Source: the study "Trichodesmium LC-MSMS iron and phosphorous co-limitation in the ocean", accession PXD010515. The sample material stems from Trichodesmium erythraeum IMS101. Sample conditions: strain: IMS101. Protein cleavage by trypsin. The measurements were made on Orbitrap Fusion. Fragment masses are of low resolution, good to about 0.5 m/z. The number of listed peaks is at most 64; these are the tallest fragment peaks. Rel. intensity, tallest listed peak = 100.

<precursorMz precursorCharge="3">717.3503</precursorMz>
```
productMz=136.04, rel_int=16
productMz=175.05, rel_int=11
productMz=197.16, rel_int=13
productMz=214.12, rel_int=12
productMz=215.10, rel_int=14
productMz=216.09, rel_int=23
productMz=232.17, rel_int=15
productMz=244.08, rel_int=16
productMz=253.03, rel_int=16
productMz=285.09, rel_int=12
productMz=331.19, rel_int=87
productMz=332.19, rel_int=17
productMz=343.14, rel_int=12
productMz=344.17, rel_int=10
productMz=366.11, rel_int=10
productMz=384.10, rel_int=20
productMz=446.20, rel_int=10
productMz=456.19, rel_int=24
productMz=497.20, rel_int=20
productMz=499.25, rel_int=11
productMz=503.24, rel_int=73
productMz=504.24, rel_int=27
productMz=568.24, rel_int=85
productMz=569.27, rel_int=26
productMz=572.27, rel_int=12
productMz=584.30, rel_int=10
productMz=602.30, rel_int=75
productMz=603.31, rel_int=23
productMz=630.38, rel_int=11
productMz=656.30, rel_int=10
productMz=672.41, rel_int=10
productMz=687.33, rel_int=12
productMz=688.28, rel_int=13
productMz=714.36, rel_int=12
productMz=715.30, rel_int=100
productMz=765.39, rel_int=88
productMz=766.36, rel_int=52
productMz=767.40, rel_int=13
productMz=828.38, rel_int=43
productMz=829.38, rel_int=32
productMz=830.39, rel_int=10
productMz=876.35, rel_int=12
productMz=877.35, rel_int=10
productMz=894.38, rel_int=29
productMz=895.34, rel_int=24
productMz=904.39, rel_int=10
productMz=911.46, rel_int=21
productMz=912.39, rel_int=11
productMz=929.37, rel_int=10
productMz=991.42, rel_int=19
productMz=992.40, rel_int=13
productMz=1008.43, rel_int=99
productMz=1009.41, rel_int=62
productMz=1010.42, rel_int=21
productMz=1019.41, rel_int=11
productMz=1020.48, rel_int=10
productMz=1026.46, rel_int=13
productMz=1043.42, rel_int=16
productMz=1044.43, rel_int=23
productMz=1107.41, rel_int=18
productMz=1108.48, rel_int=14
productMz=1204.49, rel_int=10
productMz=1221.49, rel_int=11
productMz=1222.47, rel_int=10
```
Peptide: HDMIAFLTNVNEYVGDVGR
ID confidence: 0.99
Alternative assignments: none
Monoisotopic mass: 2149.0262 Da
Precursor mass error: +1.3 ppm
Taxon: Trichodesmium erythraeum
Residues whose order the peaks leave open: H1-D2
Assigned peaks: 136.04 [Y immonium] | 175.05 [y1] | 214.12 [y2-18] | 215.10 [y2-17] | 232.17 [y2] | 253.03 [b2] | 331.19 [y3] | 366.11 [b3-18] | 384.10 [b3] | 446.20 [y4] | 497.20 [b4] | 503.24 [y5] | 504.24 [y5 isotope] | 568.24 [b5] | 569.27 [b5 isotope] | 572.27 [b10(2+)] | 584.30 [y6-18] | 602.30 [y6] | 603.31 [y6 isotope] | 687.33 [a6] | 715.30 [b6] | 765.39 [y7] | 766.36 [y7 isotope] | 828.38 [b7] | 876.35 [y8-18] | 894.38 [y8] | 911.46 [b8-18] | 912.39 [b8-18 isotope] | 929.37 [b8] | 991.42 [y9-17] | 992.40 [y9-17 isotope] | 1008.43 [y9] | 1009.41 [y9 isotope] | 1043.42 [b9] | 1107.41 [y10] | 1108.48 [y10 isotope] | 1204.49 [y11-17] | 1221.49 [y11] | 1222.47 [y11 isotope]